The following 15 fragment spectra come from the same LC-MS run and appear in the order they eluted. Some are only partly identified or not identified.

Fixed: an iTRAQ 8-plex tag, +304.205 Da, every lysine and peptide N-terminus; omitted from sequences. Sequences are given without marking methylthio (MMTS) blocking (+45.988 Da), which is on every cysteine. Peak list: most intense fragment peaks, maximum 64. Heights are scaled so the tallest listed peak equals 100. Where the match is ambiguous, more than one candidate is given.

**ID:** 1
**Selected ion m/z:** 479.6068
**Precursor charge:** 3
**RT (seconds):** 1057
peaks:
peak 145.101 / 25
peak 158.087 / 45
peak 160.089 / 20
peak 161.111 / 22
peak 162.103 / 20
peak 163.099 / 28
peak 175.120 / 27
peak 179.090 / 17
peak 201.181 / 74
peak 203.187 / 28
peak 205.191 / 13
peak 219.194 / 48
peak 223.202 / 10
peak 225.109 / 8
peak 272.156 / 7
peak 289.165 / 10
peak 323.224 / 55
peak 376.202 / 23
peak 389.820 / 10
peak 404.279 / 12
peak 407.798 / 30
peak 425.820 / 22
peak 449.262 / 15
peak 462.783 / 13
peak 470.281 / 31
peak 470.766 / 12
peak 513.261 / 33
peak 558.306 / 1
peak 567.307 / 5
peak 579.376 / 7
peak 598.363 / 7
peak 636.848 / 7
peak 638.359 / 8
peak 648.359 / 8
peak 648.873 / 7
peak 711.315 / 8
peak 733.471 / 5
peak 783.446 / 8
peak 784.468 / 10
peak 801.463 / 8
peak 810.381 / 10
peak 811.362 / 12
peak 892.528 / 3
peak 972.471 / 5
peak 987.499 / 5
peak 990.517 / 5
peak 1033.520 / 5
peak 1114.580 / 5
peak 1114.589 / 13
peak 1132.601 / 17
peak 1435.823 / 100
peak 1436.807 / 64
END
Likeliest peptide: not identified

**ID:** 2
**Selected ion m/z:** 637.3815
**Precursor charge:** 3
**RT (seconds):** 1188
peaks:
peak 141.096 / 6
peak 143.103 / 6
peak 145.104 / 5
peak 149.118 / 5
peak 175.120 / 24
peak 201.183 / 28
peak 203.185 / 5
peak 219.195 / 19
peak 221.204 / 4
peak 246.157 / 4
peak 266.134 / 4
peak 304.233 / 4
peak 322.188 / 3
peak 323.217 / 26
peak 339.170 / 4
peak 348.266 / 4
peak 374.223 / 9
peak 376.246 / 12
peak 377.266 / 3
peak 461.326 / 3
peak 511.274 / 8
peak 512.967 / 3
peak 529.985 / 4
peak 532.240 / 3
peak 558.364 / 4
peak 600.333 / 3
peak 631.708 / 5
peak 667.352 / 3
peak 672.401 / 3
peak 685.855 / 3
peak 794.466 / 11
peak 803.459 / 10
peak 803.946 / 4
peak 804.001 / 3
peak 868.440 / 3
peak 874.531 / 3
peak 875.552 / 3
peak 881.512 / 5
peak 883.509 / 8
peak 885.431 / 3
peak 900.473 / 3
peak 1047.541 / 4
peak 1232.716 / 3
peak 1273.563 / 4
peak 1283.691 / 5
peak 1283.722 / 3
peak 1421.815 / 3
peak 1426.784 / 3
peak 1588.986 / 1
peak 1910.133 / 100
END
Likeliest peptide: ALRAQKASTAER (possible)
Fragment matches: y1 = 175.120 | y10 = 1421.815 | b1 = 376.246 | b3 2+ = 323.217 | b10 2+ = 804.001 | b10-H2O = 1588.986 | precursor-NH3 3+ = 631.708 | precursor = 1910.133

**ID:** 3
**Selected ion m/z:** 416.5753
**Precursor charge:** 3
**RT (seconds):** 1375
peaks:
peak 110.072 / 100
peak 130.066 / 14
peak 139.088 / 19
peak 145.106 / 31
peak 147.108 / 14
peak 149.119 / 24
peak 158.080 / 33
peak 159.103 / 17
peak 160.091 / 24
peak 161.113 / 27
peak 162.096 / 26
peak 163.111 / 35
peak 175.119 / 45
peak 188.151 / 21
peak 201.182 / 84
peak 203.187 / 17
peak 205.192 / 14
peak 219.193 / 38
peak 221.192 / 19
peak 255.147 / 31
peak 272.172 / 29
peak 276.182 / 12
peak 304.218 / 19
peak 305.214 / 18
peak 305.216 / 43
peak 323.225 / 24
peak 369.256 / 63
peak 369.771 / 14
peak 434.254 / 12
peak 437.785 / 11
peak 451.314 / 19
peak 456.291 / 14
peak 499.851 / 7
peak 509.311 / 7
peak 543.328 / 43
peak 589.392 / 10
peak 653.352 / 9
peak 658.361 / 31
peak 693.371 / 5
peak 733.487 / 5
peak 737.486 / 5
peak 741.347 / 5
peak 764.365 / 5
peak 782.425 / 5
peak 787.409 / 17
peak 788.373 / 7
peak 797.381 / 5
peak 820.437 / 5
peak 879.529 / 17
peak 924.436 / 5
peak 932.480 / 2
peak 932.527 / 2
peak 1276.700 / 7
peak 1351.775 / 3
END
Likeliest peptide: unassigned

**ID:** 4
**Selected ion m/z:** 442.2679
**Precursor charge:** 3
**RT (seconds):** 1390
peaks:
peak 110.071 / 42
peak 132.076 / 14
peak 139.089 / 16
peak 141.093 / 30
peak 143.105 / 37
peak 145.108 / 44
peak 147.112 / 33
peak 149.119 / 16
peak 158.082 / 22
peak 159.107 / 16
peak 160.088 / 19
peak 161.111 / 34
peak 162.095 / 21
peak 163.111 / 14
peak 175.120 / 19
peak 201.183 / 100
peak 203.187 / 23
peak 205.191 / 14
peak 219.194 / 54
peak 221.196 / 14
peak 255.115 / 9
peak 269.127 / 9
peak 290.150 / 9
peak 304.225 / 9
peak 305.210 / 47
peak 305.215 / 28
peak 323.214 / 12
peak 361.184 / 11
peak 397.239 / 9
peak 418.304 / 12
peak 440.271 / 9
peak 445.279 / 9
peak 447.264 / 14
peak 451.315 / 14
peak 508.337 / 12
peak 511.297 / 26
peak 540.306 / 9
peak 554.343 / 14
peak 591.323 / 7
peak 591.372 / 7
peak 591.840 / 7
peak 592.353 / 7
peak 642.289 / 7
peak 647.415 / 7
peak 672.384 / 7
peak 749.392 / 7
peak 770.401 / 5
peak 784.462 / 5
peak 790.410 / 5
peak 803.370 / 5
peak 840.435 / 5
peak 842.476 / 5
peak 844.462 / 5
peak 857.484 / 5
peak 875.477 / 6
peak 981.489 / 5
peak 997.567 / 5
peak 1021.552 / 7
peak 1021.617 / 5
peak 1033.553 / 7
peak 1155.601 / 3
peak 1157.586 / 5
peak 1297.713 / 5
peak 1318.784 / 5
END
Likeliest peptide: no reliable match

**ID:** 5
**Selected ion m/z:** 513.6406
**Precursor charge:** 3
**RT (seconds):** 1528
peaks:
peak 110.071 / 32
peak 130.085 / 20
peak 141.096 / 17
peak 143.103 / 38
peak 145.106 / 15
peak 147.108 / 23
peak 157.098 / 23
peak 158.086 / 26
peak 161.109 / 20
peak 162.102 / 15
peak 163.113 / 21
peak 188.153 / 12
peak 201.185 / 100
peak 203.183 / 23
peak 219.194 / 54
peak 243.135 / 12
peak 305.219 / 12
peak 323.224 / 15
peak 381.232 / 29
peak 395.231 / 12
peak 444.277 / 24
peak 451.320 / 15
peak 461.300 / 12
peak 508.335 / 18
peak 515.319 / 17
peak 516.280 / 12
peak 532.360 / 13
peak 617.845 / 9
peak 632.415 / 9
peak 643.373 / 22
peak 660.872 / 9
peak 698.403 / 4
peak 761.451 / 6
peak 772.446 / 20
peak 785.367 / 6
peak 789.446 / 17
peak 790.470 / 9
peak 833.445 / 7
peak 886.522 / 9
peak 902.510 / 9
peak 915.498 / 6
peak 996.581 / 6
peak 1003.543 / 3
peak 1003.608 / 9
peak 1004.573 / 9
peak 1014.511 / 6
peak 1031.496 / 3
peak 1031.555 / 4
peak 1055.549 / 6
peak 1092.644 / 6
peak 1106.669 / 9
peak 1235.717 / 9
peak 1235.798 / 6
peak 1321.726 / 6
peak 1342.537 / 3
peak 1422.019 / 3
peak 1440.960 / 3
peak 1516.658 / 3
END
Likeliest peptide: RAQELEGK (possible)
Fragment matches: y1 = 451.320 | y2 = 508.335 | b2 = 532.360 | b4 = 789.446 | b4 2+ = 395.231 | b2-NH3 = 515.319 | b3-NH3 = 643.373 | a3 = 632.415

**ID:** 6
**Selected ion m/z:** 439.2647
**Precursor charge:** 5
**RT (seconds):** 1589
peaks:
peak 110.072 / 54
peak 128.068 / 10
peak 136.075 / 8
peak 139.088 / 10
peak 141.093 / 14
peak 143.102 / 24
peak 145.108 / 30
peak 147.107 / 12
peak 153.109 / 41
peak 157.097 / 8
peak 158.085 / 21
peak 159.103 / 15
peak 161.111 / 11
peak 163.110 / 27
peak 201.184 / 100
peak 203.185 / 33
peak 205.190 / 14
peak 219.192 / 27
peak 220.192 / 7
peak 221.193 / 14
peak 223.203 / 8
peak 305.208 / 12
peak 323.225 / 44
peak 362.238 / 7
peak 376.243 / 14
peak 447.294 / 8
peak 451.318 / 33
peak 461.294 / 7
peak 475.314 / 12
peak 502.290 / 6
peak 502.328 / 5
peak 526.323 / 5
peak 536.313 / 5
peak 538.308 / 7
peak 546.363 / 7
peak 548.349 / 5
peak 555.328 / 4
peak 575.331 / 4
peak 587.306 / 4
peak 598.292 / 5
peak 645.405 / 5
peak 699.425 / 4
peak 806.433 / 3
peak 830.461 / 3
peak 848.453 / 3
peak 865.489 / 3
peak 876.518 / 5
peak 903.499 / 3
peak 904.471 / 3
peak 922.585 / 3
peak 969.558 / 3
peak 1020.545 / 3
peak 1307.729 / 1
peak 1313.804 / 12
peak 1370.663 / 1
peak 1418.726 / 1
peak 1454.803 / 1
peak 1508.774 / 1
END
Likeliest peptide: unknown

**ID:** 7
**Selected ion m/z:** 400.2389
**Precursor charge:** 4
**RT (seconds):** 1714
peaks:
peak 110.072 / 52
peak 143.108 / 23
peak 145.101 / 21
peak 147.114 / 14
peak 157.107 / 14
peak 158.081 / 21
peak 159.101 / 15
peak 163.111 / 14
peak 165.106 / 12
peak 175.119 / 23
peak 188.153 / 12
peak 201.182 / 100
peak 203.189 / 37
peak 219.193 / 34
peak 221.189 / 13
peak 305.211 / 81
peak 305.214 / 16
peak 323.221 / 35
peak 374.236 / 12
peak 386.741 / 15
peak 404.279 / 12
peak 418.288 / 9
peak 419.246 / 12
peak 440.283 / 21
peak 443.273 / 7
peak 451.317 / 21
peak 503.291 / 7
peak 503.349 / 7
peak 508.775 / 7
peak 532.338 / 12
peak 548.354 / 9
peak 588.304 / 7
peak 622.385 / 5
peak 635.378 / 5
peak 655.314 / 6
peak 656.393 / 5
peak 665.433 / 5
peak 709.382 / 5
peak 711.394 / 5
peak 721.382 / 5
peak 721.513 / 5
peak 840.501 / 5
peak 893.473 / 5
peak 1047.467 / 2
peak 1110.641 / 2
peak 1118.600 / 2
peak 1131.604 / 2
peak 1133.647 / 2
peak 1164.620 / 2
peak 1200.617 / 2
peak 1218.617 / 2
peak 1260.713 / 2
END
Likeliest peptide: VQLHHGGNK (unlikely)
Fragment matches: y1 = 451.317 | y3 = 622.385 | b1 = 404.279 | b2 = 532.338 | b7-NH3 2+ = 508.775 | immonium H = 110.072 | intact tag = 305.214

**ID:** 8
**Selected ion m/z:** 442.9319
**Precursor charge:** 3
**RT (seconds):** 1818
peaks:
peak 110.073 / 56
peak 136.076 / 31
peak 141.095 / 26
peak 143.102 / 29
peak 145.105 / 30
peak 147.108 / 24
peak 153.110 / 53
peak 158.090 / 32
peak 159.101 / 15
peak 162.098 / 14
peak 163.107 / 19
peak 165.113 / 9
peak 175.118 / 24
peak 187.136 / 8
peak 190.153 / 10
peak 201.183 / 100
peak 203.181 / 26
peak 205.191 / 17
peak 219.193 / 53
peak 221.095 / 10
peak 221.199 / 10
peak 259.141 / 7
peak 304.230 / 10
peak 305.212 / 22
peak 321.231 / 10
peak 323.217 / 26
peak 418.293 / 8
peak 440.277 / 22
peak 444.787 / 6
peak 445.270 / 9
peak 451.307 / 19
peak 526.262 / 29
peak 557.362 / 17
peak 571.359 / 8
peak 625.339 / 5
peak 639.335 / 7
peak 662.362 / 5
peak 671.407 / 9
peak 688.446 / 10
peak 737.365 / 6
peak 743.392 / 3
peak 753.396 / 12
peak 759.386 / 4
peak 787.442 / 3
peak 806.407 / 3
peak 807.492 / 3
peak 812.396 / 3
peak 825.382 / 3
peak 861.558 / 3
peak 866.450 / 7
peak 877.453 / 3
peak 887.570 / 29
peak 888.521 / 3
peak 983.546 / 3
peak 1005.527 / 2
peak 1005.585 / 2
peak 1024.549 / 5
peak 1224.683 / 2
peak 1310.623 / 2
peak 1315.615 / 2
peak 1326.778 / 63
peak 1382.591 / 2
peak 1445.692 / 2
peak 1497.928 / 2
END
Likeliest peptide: RLNISYTR (likely)
Fragment matches: y1 = 175.118 | y4 = 526.262 | y5 = 639.335 | y6 = 753.396 | b3 = 688.446 | b5 2+ = 444.787 | y1-NH3 = 158.090 | y2-NH3 = 259.141 | b2-NH3 = 557.362 | b3-NH3 = 671.407 | precursor = 1326.778 | immonium Y = 136.076 | intact tag = 305.212

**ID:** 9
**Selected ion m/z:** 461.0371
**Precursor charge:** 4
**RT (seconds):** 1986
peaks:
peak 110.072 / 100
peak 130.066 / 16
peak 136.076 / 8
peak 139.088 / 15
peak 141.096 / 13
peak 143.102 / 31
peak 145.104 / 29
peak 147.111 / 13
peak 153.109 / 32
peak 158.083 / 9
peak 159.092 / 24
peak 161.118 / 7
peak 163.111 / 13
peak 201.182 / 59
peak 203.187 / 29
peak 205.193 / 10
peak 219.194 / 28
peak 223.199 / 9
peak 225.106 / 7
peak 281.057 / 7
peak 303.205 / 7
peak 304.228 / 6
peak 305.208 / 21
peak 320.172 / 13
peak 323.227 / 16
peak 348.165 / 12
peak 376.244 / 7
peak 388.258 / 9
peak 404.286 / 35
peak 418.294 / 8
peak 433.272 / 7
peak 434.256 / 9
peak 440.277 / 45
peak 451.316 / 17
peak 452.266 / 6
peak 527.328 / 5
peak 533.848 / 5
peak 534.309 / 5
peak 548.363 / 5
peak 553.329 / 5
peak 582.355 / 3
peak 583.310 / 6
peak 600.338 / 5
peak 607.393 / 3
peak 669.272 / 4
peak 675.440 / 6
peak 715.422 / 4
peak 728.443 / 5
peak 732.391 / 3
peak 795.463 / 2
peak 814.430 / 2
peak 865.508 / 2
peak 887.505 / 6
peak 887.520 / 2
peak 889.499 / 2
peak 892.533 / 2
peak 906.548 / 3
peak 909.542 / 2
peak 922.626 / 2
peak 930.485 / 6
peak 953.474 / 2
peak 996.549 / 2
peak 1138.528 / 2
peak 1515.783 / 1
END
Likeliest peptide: none found

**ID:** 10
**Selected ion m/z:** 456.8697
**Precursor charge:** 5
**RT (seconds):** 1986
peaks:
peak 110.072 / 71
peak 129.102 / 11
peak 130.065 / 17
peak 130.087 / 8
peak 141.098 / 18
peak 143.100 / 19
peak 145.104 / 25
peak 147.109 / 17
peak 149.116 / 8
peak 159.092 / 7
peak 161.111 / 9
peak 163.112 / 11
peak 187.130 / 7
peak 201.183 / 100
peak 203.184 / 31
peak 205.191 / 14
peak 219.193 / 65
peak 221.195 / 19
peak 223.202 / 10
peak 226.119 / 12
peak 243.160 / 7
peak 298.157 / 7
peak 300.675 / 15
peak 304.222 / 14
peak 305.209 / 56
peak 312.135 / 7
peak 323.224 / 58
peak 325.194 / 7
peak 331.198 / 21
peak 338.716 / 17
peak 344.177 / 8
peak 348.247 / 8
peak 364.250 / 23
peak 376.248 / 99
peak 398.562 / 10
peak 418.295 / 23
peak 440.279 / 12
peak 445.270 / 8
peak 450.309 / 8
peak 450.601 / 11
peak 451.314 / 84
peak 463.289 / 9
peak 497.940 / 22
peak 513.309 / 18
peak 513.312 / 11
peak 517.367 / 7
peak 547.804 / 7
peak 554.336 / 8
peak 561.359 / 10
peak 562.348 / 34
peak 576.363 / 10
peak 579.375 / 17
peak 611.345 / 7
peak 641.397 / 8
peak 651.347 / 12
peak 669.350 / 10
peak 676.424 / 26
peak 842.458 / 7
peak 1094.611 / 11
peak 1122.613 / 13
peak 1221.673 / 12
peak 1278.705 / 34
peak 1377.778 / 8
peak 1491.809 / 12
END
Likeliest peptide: no peptide assigned

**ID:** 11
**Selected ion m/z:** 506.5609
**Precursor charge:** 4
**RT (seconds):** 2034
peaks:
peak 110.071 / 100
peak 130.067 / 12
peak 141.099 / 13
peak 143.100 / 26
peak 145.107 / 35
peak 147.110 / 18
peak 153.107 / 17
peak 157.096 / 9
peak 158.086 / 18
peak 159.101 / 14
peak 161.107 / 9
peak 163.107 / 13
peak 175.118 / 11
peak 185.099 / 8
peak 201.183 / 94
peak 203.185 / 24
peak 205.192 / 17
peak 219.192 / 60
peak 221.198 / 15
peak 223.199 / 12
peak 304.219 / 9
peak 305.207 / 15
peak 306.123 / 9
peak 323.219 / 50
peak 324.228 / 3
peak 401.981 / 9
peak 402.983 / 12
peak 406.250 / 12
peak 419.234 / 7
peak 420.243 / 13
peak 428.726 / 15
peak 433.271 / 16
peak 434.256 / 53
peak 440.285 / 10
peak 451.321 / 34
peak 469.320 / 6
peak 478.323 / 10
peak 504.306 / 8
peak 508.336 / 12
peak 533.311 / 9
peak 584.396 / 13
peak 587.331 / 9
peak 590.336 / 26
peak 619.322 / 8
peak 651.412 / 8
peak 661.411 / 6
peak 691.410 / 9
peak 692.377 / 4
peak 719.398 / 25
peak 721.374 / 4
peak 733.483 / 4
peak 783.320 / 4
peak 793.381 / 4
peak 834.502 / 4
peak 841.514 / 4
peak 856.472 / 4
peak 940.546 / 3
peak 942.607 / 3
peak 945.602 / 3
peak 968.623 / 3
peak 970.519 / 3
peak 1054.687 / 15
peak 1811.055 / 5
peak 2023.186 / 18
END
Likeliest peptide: DAVEHQRKK (possible)
Fragment matches: y1 = 451.321 | y4 2+ = 584.396 | b1 = 420.243 | b3 = 590.336 | b4 = 719.398 | b5 2+ = 428.726 | immonium H = 110.071

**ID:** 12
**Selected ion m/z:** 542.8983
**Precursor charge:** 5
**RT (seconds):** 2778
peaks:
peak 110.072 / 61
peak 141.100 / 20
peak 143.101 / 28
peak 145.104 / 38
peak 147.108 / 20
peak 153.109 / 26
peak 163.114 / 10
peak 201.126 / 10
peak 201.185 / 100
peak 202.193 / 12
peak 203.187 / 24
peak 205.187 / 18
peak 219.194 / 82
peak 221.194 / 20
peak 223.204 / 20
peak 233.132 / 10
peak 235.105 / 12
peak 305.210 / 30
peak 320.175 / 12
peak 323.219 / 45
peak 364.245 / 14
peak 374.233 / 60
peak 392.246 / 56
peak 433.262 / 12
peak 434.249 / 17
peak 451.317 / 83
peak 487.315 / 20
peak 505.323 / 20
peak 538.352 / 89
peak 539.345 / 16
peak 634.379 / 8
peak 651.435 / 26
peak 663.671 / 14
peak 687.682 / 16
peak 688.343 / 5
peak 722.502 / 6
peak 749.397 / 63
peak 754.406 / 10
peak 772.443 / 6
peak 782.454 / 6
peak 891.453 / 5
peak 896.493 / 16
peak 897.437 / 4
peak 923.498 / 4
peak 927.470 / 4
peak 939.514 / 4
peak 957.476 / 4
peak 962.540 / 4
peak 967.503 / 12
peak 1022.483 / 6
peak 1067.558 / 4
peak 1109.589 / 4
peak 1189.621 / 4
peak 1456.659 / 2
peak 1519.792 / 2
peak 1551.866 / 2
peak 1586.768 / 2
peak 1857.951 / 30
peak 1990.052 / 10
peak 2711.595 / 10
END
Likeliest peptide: unidentified

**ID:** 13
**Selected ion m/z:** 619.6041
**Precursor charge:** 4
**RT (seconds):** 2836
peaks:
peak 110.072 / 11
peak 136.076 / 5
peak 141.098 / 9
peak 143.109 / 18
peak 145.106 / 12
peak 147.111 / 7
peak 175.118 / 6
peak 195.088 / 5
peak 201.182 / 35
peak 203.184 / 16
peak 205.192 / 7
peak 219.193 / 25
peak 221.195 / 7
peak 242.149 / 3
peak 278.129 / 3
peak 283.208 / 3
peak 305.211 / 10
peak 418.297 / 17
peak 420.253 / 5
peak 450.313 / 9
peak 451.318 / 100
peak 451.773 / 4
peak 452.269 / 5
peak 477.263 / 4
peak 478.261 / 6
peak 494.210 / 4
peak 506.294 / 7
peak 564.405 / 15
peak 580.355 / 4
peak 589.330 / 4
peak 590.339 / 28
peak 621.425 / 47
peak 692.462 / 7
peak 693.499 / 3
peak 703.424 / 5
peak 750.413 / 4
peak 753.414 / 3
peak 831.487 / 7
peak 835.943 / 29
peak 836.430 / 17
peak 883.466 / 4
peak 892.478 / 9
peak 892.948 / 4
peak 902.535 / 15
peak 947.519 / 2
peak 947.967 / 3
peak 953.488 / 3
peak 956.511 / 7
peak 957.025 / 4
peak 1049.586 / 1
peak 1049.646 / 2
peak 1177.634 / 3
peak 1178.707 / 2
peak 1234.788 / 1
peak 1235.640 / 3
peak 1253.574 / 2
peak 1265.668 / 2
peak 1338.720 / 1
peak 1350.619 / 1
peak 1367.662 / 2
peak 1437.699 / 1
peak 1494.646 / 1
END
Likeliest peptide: IGDLQAFQGHGAGNLAGLK (confident)
Theoretical neutral mass: 2474.3855 Da | Bond coverage: 13 of 18 | Order not fixed by the main ion series: G2-D3, G9-A12, G13-N14
Fragment matches: y1 = 451.318 | y2 = 564.405 | y3 = 621.425 | y4 = 692.462 | b1 = 418.297 | b3 = 590.339 | b4 = 703.424 | b5 = 831.487 | b6 = 902.535 | b7 = 1049.586 | b8 = 1177.634 | b12 2+ = 750.413 | b14 2+ = 835.943 | b15 2+ = 892.478 | b17 2+ = 956.511 | b15-H2O 2+ = 883.466 | internal GH = 195.088 | internal LQ = 242.149 | immonium H = 110.072 | intact tag = 305.211

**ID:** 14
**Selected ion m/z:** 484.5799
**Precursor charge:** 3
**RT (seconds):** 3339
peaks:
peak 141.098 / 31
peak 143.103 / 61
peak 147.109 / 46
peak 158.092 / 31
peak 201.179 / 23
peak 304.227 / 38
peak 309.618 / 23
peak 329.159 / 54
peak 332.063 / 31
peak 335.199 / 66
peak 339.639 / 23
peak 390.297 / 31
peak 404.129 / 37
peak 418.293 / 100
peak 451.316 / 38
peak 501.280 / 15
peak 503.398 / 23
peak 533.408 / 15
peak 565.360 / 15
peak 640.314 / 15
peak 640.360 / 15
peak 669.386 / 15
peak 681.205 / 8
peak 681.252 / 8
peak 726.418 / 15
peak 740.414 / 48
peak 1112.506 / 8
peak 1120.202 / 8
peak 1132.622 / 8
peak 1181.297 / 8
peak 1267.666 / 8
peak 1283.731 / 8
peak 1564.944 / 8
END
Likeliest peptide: none found

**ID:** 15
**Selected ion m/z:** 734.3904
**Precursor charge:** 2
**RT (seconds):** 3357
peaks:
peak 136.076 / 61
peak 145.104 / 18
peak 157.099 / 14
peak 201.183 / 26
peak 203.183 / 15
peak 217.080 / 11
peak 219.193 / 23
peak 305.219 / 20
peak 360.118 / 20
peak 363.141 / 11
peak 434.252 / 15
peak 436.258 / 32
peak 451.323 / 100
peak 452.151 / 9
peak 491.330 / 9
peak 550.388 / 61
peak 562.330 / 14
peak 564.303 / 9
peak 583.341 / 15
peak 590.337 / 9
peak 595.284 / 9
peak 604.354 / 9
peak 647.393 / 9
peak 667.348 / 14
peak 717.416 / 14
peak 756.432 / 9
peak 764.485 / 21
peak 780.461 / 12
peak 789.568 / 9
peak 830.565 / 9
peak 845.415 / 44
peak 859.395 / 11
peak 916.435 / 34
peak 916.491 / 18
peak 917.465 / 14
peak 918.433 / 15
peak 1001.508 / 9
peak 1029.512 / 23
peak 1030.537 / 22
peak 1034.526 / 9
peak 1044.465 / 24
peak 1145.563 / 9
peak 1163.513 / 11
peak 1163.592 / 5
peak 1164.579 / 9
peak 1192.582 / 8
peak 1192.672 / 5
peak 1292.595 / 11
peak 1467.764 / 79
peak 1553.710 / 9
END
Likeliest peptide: ELGYCTK (unlikely)
Fragment matches: y1 = 451.323 | y6 = 1034.526 | b1 = 434.252 | b3 = 604.354 | b5 = 916.435 | precursor = 1467.764 | immonium Y = 136.076

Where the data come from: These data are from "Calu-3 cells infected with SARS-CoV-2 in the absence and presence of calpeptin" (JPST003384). The sample was sourced from Homo sapiens. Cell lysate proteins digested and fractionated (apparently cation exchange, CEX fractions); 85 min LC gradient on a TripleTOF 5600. Sample conditions: strain: Calu-3; material: cells. Proteolysis was carried out with trypsin. Tandem mass spectra were obtained on TripleTOF 5600.